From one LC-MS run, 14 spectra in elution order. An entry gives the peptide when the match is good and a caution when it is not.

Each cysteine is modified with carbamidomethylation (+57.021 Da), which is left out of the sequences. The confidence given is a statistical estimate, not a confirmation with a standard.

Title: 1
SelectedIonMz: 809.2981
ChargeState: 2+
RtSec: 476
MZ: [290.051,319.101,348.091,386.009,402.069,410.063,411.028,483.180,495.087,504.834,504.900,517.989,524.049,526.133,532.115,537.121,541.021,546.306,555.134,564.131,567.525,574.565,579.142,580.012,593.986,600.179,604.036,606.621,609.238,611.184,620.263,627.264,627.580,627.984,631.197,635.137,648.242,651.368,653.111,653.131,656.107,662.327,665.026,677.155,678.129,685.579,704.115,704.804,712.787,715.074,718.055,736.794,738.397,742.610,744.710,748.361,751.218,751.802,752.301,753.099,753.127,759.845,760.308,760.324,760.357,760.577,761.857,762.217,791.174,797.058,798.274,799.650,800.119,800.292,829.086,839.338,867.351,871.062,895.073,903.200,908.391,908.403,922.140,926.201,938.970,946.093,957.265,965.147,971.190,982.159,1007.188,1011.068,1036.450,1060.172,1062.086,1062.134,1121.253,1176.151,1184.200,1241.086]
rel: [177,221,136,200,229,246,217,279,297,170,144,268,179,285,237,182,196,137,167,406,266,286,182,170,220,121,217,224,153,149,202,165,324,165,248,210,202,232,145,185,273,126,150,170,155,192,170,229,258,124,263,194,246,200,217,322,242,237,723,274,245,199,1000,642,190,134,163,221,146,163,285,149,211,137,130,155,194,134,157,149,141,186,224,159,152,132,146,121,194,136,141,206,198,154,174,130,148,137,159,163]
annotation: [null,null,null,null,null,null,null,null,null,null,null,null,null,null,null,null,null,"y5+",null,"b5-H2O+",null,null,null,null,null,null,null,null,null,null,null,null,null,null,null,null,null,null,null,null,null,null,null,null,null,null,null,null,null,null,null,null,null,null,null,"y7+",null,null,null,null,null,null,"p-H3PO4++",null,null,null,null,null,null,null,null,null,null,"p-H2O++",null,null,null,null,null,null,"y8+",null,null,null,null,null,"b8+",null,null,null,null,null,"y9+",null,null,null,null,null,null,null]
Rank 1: [Gln->pyro-Glu]-QS[Phospho]SSEQCSDGEGRK (very low, 35%) or [Gln->pyro-Glu]-QSS[Phospho]SEQCSDGEGRK (very low, 30%) or [Gln->pyro-Glu]-QSSS[Phospho]EQCSDGEGRK (very low, 20%)
Taxon: Homo sapiens | Neutral mass: 1616.582 Da

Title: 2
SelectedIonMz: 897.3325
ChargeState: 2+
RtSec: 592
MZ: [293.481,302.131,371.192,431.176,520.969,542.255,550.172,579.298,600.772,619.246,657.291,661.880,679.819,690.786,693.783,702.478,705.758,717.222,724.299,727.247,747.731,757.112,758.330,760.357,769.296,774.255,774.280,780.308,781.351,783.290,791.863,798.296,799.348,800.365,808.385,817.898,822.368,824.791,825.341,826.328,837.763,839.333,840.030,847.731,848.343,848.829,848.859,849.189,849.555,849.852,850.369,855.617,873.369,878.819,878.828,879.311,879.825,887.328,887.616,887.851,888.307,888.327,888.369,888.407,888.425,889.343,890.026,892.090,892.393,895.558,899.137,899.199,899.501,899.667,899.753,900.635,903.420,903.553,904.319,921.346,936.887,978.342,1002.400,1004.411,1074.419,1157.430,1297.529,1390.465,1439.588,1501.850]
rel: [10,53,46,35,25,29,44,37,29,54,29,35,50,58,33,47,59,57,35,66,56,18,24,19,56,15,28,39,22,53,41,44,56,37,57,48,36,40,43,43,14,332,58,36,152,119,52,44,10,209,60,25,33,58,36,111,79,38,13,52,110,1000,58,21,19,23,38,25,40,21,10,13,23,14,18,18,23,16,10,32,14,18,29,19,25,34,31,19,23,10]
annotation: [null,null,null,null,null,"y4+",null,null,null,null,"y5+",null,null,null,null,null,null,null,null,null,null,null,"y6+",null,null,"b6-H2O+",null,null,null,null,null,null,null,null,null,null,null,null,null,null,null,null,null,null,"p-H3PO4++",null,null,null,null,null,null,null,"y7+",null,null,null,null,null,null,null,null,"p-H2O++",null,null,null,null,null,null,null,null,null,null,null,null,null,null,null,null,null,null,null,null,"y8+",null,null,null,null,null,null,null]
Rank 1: ETS[Phospho]VS[Phospho]KEDTDHEEK (low, 45%) or ET[Phospho]SVS[Phospho]KEDTDHEEK (very low, 30%) or ET[Phospho]S[Phospho]VSKEDTDHEEK (very low, 15%)
Taxon: Homo sapiens | Neutral mass: 1792.650 Da

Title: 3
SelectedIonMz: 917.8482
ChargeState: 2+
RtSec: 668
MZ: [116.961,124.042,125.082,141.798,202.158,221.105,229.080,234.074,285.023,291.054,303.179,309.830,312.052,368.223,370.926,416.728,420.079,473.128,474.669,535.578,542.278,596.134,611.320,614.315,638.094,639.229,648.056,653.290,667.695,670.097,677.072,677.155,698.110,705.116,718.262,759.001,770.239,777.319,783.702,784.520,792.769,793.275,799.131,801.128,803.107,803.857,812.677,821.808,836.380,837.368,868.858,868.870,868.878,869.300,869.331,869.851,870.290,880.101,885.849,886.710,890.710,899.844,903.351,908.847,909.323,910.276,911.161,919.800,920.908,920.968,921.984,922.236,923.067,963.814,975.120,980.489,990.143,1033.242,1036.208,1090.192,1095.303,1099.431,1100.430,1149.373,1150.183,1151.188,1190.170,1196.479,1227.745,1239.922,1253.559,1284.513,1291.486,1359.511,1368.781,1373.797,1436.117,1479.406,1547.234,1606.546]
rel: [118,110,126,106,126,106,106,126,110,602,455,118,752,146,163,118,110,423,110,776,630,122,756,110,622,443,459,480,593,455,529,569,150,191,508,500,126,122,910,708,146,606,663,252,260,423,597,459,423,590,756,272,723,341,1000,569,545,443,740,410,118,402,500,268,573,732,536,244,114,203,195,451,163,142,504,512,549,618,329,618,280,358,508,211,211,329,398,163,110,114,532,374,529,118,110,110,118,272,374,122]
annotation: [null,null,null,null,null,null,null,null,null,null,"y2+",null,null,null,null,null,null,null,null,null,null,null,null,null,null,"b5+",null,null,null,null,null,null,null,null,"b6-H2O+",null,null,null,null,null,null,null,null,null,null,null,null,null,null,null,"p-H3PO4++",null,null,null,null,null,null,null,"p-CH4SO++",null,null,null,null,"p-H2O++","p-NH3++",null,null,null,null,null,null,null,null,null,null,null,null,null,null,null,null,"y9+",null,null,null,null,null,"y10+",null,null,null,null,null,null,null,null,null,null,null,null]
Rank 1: RNSNS[Phospho]PPS[Phospho]PSSM[Oxidation]NQR (very low, 25%) or RNSNS[Phospho]PPSPSS[Phospho]M[Oxidation]NQR (very low, 15%) or RNSNS[Phospho]PPSPS[Phospho]SM[Oxidation]NQR (very low, 10%) or something unlisted (low, 50%)
Neutral mass: 1833.682 Da

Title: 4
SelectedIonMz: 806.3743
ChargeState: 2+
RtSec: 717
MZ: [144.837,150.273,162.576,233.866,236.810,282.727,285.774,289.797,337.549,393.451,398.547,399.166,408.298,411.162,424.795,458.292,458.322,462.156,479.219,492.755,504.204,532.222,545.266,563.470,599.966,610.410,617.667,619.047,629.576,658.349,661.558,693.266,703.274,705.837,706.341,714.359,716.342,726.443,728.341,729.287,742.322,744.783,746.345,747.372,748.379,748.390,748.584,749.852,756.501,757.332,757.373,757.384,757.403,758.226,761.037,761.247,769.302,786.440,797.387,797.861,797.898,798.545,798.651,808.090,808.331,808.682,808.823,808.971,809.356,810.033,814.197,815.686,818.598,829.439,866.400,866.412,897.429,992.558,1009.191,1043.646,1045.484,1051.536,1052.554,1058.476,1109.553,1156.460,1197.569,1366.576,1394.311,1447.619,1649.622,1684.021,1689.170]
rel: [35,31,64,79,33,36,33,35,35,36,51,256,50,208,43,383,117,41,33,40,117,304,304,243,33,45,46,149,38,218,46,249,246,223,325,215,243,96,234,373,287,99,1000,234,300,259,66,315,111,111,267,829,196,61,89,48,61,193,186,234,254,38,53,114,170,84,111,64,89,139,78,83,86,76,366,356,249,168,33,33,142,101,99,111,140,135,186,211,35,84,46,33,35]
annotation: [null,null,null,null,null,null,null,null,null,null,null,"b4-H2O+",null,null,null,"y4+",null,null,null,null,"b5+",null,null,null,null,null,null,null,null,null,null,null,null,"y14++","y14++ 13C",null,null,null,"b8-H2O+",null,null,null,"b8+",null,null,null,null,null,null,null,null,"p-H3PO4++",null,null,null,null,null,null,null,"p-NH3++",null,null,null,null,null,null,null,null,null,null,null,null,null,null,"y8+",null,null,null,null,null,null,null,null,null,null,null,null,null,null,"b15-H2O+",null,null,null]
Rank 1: NSSQSGGKPGSS[Phospho]PITK (moderate, 70%) or NSSQSGGKPGS[Phospho]SPITK (very low, 15%)
Taxon: Homo sapiens | Neutral mass: 1610.734 Da

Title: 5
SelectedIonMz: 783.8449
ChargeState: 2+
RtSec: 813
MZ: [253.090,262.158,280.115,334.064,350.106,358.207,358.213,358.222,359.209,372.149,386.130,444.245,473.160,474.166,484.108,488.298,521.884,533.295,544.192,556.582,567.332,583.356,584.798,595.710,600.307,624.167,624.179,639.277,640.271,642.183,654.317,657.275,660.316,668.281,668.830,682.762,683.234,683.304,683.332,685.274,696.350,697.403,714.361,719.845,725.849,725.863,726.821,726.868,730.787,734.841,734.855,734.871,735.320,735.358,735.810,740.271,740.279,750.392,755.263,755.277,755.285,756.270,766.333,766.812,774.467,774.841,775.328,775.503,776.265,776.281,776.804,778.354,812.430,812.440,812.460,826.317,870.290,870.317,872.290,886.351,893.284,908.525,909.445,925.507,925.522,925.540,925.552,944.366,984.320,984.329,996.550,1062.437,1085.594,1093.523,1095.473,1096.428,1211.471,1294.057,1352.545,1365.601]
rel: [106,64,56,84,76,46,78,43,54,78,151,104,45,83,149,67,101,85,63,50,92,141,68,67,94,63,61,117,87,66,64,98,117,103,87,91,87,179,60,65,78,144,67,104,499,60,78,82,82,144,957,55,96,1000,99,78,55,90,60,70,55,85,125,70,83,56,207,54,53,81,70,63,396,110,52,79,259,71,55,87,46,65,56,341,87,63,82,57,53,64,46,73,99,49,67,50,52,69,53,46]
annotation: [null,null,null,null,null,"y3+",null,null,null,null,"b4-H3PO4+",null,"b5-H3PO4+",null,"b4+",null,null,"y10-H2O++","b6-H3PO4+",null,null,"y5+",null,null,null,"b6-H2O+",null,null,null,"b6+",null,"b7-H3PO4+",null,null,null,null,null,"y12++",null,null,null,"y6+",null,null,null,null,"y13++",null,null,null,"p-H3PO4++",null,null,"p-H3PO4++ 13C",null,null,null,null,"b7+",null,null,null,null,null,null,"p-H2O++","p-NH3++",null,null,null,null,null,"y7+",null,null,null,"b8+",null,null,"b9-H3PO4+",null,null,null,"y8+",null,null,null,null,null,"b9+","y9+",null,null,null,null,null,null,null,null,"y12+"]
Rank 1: NSS[Phospho]DSAIDNPKPNK (moderate, 70%) or NSSDS[Phospho]AIDNPKPNK (very low, 25%)
Taxon: Homo sapiens | Neutral mass: 1565.675 Da

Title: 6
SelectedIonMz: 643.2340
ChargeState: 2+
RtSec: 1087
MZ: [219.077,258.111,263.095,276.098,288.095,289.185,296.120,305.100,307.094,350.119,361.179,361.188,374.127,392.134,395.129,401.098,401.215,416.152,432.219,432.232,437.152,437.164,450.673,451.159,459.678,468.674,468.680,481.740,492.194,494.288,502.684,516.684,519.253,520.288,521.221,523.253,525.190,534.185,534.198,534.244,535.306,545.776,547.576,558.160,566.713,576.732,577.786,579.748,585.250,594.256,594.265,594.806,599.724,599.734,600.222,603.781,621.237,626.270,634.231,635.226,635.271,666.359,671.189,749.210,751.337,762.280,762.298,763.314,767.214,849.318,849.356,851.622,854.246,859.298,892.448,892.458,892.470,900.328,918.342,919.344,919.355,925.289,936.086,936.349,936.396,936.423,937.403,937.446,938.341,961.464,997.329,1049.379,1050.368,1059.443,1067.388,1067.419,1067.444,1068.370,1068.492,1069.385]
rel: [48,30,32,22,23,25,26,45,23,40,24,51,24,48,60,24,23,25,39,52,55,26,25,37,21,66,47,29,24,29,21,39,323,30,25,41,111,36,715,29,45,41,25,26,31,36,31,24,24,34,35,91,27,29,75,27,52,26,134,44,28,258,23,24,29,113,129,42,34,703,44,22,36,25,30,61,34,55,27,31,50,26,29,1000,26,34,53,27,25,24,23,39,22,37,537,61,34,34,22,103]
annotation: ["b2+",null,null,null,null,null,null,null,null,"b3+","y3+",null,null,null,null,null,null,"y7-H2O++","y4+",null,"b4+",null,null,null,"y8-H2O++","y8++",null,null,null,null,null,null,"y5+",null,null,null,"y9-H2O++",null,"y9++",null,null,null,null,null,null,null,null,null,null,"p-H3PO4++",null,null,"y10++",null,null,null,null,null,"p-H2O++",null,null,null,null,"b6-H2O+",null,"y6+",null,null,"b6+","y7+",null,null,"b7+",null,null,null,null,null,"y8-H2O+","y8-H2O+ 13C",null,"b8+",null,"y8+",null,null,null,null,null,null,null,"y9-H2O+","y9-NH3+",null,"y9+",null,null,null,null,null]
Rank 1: SMMSSY[Phospho]SAADR (very high, 99%)
Modifications: phosphorylation on Y6 | Formula: C47H77N14O22PS2 | Precursor mass error: +1.4 ppm | Taxon: Homo sapiens | Neutral mass: 1284.453 Da

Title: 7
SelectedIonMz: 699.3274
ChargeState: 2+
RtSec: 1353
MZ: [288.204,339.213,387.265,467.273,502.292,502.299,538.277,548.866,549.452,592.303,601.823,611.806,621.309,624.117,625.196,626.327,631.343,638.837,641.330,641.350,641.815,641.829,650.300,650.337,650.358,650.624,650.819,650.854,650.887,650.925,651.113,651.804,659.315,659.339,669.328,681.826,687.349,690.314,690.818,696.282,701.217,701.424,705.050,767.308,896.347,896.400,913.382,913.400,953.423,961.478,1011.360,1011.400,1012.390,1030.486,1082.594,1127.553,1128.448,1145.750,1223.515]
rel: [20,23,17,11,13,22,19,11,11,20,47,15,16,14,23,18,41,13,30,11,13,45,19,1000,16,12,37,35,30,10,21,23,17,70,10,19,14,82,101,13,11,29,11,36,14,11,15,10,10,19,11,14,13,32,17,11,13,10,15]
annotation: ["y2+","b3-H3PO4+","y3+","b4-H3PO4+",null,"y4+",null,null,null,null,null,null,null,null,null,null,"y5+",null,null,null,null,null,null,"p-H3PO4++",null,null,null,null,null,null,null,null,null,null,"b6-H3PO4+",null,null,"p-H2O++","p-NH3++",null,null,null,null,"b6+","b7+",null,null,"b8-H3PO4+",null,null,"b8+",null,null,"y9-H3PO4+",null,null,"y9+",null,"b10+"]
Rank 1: RLS[Phospho]QSDEDVIR (high, 85%) or RLSQS[Phospho]DEDVIR (very low, 10%)
Modifications: phosphorylation on S3 | Formula: C53H93N18O24P | Precursor mass error: +3.9 ppm | Taxon: Homo sapiens | Neutral mass: 1396.640 Da

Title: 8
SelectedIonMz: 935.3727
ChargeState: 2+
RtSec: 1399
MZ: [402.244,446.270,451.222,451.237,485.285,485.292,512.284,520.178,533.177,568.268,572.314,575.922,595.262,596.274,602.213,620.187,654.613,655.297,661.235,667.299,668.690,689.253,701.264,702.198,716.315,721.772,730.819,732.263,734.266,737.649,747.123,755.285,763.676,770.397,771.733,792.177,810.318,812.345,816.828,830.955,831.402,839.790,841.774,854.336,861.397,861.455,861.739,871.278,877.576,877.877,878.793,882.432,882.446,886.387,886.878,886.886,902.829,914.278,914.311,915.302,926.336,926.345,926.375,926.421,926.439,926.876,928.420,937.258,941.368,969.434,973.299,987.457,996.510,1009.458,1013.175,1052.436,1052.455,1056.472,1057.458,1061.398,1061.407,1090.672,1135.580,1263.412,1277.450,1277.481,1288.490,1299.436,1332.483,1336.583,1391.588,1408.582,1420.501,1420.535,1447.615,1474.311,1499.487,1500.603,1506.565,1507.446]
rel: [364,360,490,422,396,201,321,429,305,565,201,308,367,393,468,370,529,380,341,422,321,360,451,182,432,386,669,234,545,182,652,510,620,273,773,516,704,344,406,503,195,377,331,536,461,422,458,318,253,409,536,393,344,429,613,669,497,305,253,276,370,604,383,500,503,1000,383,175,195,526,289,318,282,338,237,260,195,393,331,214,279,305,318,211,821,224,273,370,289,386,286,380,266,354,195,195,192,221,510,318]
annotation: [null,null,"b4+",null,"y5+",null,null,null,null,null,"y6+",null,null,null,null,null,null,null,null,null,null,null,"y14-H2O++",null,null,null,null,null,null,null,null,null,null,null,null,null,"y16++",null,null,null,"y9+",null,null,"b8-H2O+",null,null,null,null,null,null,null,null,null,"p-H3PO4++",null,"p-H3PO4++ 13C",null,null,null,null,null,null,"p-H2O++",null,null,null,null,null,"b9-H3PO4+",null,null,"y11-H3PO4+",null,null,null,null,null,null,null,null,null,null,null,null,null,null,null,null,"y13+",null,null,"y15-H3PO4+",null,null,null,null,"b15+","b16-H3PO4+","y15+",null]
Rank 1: YSISSSCSS[Phospho]SGDSGGVPR (low, 50%) or YSISSSCS[Phospho]SSGDSGGVPR (very low, 35%) or YSISSSCSSS[Phospho]GDSGGVPR (very low, 10%)
Taxon: Homo sapiens | Neutral mass: 1868.731 Da

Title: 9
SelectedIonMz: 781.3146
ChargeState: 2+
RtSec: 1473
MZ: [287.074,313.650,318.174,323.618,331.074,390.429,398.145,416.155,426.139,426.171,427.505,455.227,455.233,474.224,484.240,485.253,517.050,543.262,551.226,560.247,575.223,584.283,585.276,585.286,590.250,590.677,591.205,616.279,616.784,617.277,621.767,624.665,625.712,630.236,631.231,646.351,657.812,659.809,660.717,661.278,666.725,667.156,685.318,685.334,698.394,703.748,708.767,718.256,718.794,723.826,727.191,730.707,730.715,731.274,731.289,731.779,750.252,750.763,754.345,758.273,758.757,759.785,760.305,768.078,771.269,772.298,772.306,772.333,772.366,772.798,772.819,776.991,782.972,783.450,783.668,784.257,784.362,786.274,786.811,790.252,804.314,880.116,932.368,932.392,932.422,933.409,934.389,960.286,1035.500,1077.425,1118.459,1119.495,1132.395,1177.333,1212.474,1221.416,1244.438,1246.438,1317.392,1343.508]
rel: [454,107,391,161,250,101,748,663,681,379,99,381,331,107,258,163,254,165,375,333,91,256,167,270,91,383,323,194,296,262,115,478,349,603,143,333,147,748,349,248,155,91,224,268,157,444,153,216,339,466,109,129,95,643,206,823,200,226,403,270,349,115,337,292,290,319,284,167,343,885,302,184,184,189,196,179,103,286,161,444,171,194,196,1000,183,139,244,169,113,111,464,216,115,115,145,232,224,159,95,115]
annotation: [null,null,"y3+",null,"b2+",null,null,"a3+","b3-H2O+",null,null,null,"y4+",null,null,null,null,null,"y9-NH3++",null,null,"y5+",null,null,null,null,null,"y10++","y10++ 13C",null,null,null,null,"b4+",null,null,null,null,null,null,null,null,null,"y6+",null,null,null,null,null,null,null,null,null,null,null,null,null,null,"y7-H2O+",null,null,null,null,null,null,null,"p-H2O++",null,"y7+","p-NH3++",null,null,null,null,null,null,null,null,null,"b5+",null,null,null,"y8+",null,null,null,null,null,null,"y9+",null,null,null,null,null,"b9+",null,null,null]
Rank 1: Y[Phospho]SIWCSTEHGNK (high, 90%) or YS[Phospho]IWCSTEHGNK (very low, 5%)
Modifications: phosphorylation on Y1 | Formula: C64H93N18O24PS | Precursor mass error: +5.0 ppm | Neutral mass: 1560.615 Da

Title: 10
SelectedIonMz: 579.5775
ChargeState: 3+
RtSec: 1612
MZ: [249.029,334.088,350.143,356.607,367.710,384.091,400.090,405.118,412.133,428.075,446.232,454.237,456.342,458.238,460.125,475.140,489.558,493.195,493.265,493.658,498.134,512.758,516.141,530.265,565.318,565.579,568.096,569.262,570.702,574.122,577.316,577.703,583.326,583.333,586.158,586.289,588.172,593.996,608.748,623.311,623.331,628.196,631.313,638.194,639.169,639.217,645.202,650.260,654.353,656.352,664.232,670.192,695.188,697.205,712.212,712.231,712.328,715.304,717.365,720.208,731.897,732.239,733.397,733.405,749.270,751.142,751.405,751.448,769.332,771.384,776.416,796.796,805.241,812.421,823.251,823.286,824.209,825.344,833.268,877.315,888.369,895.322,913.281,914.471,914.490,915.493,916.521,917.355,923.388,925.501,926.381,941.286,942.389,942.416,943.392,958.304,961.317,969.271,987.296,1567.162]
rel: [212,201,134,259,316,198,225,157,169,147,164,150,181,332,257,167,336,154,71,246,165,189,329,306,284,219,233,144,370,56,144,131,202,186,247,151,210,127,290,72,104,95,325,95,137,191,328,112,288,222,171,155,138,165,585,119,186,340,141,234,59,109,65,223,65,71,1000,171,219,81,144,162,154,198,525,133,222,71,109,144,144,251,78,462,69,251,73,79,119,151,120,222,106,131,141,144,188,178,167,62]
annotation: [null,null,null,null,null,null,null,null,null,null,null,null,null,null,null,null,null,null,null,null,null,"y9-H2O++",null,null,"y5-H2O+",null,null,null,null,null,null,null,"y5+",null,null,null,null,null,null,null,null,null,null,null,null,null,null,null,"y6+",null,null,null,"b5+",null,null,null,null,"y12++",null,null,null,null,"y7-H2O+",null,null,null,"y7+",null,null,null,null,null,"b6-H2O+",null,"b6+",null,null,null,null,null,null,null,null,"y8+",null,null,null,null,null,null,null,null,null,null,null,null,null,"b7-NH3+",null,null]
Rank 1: FCSY[Phospho]GQYPADLAHK (high, 85%) or FCS[Phospho]YGQYPADLAHK (very low, 5%)
Modifications: phosphorylation on Y4 | Formula: C75H106N19O25PS | Precursor mass error: +2.4 ppm | Taxon: Homo sapiens | Neutral mass: 1735.711 Da

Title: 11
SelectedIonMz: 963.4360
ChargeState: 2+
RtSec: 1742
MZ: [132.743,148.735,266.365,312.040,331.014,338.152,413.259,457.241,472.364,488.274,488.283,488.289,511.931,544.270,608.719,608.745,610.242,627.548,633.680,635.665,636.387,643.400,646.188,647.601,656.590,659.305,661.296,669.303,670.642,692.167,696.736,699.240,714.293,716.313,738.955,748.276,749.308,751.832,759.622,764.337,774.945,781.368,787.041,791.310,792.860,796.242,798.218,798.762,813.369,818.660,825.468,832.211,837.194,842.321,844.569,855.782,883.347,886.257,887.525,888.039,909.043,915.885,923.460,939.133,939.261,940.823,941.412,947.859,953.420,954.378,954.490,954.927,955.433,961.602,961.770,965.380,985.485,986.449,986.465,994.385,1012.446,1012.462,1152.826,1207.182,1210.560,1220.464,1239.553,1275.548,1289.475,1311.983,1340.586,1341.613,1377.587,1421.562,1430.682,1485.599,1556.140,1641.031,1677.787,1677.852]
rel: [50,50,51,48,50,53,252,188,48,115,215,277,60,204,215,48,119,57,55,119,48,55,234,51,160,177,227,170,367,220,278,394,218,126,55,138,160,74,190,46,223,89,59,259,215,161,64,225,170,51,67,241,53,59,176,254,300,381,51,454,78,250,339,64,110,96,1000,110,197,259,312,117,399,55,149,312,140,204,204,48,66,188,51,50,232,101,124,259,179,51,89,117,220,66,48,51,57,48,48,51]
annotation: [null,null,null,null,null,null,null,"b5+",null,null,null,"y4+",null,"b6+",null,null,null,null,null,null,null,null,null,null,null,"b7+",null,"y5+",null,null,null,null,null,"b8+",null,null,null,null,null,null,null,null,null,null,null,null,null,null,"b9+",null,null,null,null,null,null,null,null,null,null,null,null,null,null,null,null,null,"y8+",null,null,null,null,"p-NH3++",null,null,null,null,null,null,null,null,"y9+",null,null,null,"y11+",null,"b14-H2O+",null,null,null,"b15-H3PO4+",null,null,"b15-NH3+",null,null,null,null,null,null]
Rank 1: ASIANSDGPTAGSQT[Phospho]PPFK (very high, 98%)
Modifications: phosphorylation on T15 | Formula: C79H125N22O32P | Precursor mass error: +0.3 ppm | Taxon: Homo sapiens | Neutral mass: 1924.857 Da

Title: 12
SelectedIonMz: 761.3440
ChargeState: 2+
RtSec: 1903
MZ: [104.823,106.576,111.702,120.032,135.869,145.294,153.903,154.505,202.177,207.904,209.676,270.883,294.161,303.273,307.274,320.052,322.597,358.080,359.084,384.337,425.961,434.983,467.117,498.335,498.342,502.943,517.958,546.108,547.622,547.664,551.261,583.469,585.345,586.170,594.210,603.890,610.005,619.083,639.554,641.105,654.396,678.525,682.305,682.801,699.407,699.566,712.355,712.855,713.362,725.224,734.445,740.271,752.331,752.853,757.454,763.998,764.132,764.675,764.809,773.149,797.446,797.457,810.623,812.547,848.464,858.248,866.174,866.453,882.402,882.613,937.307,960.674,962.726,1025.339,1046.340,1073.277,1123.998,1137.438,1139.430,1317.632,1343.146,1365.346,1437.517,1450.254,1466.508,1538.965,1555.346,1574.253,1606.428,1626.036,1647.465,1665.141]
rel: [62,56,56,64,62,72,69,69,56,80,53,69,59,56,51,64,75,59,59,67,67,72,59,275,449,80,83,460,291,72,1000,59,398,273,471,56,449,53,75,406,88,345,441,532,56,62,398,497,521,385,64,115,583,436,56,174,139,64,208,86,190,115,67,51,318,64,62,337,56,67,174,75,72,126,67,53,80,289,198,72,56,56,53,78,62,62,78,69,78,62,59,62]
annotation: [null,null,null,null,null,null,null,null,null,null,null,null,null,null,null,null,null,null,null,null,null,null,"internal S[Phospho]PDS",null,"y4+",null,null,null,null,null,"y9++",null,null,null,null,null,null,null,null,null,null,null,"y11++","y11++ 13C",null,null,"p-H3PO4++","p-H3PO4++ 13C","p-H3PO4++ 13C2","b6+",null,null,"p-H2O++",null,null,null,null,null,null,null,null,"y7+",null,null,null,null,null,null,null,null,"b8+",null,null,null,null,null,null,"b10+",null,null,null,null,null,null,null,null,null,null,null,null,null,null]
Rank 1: ASFDHS[Phospho]PDSLPLR (high, 90%)
Modifications: phosphorylation on S6 | Formula: C63H97N18O24P | Precursor mass error: +4.8 ppm | Taxon: Homo sapiens | Neutral mass: 1520.673 Da

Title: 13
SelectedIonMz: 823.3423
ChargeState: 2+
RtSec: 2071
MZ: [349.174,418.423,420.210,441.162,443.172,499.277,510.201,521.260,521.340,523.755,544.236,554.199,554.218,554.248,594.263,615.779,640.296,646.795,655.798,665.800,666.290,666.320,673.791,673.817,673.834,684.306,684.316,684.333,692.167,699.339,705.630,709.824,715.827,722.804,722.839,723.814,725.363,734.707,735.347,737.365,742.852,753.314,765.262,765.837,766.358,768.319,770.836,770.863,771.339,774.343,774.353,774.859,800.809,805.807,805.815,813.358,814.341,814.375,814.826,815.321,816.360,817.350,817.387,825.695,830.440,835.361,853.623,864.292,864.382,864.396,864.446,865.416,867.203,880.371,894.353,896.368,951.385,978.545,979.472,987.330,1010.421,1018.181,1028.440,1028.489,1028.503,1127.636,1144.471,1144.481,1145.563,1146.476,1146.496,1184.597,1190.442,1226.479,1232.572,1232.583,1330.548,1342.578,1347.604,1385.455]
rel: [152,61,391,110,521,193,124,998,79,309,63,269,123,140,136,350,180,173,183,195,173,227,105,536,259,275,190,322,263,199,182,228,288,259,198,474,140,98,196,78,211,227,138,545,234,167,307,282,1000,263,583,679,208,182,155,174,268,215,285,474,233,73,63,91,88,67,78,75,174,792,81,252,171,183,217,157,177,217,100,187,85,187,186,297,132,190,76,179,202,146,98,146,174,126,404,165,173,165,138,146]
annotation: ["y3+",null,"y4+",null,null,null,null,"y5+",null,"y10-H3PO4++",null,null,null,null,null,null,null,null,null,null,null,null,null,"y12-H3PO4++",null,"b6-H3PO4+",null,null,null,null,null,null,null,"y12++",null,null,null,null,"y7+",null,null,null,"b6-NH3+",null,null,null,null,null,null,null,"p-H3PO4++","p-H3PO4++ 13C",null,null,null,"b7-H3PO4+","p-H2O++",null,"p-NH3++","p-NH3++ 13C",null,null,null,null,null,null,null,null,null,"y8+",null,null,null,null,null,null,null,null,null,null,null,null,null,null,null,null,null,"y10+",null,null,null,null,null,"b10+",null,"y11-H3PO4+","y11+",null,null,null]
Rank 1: SNNWS[Phospho]LEDVTASDK (very high, 99%)
Modifications: phosphorylation on S5 | Formula: C65H101N18O30P | Precursor mass error: +1.9 ppm | Taxon: Homo sapiens | Neutral mass: 1644.670 Da

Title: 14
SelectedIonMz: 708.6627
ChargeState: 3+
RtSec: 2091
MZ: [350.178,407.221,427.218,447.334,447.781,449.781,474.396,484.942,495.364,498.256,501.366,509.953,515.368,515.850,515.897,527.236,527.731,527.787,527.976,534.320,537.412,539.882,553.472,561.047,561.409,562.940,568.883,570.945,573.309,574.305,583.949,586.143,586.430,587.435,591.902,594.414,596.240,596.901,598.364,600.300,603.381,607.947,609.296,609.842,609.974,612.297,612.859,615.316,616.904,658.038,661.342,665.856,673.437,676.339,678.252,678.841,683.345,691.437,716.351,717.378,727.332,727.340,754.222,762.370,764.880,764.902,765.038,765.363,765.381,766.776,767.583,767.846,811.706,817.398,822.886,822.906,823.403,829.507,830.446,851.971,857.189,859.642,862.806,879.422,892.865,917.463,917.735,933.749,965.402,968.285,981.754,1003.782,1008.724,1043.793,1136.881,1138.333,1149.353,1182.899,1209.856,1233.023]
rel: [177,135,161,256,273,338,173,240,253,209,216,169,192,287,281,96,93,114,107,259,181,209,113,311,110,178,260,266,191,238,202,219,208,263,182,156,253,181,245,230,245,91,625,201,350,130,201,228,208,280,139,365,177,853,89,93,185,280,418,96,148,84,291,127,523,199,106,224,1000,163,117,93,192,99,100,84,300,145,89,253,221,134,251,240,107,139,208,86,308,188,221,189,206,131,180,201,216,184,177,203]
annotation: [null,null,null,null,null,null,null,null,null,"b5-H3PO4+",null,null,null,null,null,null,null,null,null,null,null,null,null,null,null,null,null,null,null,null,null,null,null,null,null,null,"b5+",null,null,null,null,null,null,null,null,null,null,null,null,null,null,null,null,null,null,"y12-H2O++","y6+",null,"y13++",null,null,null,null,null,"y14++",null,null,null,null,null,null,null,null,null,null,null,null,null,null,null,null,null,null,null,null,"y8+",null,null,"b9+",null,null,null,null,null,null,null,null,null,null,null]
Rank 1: S[Phospho]LSLDPGQSLEPHPEGPQR (low, 55%) or SLS[Phospho]LDPGQSLEPHPEGPQR (very low, 30%)
Taxon: Homo sapiens | Neutral mass: 2122.966 Da

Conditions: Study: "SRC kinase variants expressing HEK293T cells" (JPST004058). The material is from Homo sapiens. Conditions of this sample: strain: HEK293T; material: cell lysate; extract: TiO2 phosphopeptide enrichment. Digestion was done with trypsin.